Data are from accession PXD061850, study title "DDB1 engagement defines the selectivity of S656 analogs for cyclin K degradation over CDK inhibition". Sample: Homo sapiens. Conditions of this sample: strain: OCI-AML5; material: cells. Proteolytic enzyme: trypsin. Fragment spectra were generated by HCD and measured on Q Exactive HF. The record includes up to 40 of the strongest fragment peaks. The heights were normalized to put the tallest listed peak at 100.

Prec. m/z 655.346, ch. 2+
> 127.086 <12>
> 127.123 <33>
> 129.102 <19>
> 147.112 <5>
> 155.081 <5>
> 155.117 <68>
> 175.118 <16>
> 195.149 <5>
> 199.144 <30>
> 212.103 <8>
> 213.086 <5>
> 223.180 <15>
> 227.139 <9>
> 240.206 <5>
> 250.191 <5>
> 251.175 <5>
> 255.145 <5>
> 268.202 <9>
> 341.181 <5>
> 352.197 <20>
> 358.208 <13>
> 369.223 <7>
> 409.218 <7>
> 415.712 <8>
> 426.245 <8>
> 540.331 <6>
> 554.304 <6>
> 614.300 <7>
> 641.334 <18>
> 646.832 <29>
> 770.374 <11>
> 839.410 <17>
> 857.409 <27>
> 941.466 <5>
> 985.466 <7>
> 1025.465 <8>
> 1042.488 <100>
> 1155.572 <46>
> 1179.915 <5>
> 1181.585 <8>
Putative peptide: [+26.0157]-KLGQSESQGPPR - 0.90
Modifications: an acetaldehyde adduct on the N-terminus
Calculated mass: 1308.6786 Da
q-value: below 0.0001
Fragment assignments: 127.09: internal GP-CO, 127.12: a1, 155.08: internal GP, 155.12: b1, 175.12: y1, 240.21: a2, 250.19: b2-H2O, 251.18: b2-NH3, 255.15: y2-NH3, 268.20: b2, 352.20: y3-NH3, 369.22: y3, 409.22: y4-NH3, 426.25: y4, 554.30: y5, 641.33: y6, 646.83: parent-NH3++, 770.37: y7, 857.41: y8, 941.47: b9, 985.47: y9, 1025.47: y10-NH3, 1042.49: y10, 1155.57: y11